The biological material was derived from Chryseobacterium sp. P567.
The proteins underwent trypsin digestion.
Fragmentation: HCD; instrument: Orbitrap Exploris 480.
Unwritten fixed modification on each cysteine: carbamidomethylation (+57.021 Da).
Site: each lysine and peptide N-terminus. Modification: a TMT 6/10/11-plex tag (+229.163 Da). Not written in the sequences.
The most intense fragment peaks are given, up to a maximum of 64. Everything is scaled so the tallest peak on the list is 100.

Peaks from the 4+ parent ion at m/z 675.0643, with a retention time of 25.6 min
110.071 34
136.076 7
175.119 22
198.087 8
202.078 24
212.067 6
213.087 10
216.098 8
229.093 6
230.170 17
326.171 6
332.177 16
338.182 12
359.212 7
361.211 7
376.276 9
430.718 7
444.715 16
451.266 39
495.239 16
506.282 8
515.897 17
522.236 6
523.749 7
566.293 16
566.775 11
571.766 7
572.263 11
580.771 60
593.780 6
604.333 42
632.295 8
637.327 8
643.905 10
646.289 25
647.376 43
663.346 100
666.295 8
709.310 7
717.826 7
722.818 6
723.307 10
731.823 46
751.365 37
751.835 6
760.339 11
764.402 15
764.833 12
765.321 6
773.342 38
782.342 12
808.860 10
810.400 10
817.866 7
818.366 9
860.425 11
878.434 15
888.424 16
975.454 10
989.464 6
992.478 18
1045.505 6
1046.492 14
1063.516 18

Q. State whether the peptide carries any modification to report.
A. The answer is no.

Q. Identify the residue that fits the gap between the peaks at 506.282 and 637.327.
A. Delta = 131.045; match: methionine (M) (residue mass 131.040).

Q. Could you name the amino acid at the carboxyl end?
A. Arginine, i.e. R.

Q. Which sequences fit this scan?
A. EFMNHTGNMGNTAANNTPDLYR (secure, 99%)

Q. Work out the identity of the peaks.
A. 663.346 is y5, 580.771 is b8²⁺, 731.823 is b11²⁺, 451.266 is y3, 773.342 is b12-H2O²⁺, 751.365 is b4, 110.071 is immonium H, 646.289 is b9²⁺, 175.119 is y1, 992.478 is y8, 1063.516 is y9, 230.170 is tag ion, 332.177 is y5²⁺, 566.293 is y4, 495.239 is b6²⁺, 444.715 is b5²⁺, 888.424 is b5, 878.434 is y7, 1046.492 is b7, 782.342 is b12²⁺, 338.182 is y2, 860.425 is y7-H2O, 572.263 is b8-NH3²⁺, 975.454 is y8-NH3, 723.307 is b11-NH3²⁺, 213.087 is int. PD, 808.860 is b13-H2O²⁺, 818.366 is b13²⁺ iso1, 637.327 is b3, 666.295 is b10-NH3²⁺, 198.087 is int. NT-H2O, 216.098 is int. NT, 506.282 is b2, 136.076 is immonium Y, 571.766 is b8-H2O²⁺, 430.718 is y7-H2O²⁺, 817.866 is b13²⁺, 523.749 is b7²⁺, 359.212 is b1, 326.171 is int. PDL, 229.093 is int. NN, 989.464 is b6, 722.818 is b11-H2O²⁺, 1045.505 is y9-H2O

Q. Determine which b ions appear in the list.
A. b1, b2, b3, b4, b5, b6, b7, b8, b9, b11, b12 and b13.

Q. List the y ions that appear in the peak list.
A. y1, y2, y3, y4, y5, y7, y8 and y9.

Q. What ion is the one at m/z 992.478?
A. The peak at m/z 992.478 is the ion y8, which here means the last 8 residues (NNTPDLYR), charge 1+.

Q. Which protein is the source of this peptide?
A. Copper-binding protein MbnP-like domain-containing protein (EU348_12590, A0A411DNM6, Chryseobacterium indologenes), residues 184 to 205.